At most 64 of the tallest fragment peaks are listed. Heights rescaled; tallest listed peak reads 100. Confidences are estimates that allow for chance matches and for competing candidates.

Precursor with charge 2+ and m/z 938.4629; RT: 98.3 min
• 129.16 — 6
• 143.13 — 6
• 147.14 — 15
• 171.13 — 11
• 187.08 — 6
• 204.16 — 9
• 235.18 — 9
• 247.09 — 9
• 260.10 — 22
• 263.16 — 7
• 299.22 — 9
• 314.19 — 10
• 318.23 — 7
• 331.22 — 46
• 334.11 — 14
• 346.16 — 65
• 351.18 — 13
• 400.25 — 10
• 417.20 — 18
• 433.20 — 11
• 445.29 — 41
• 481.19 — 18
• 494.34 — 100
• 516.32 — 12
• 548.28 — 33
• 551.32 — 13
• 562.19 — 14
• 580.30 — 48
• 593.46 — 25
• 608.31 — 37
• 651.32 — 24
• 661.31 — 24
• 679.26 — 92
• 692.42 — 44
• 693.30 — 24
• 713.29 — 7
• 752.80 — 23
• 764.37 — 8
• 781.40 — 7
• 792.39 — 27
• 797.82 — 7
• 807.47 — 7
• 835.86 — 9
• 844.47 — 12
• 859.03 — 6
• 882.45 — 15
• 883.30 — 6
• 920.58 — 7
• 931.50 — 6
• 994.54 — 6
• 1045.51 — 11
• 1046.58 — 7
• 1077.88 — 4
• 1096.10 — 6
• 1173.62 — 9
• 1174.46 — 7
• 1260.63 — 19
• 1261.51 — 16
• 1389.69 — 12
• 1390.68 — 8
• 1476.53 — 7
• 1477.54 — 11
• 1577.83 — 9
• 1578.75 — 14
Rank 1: VAQTSESQYTVMSLFGK, 0.99
Error: +1.5 ppm | Intensity explained: 24% | Cleavages seen: 13 of 16 | Species: Danio rerio | Observed mass: 1874.911 Da
Peak assignments: {"129.16": "y1-H2O", "143.13": "a2", "147.14": "y1", "171.13": "b2", "187.08": "y2-NH3", "204.16": "y2", "299.22": "b3", "334.11": "y3-NH3", "351.18": "y3", "400.25": "b4", "551.32": "y5", "764.37": "y7-NH3", "781.40": "y7", "844.47": "y15-H2O^2", "882.45": "y8", "883.30": "y8 iso1", "994.54": "b9", "1045.51": "y9", "1046.58": "y9 iso1", "1173.62": "y10", "1174.46": "y10 iso1", "1260.63": "y11", "1261.51": "y11 iso1", "1389.69": "y12", "1390.68": "y12 iso1", "1476.53": "y13", "1577.83": "y14"}

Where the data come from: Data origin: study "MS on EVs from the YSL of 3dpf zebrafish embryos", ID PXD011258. The sample analysed here came from Danio rerio. Experimental condition: material: extracellular vesicles. Enzyme: trypsin. MS/MS on LTQ Orbitrap, fragmentation by HCD. Fragment masses are of low resolution, good to about 0.5 m/z.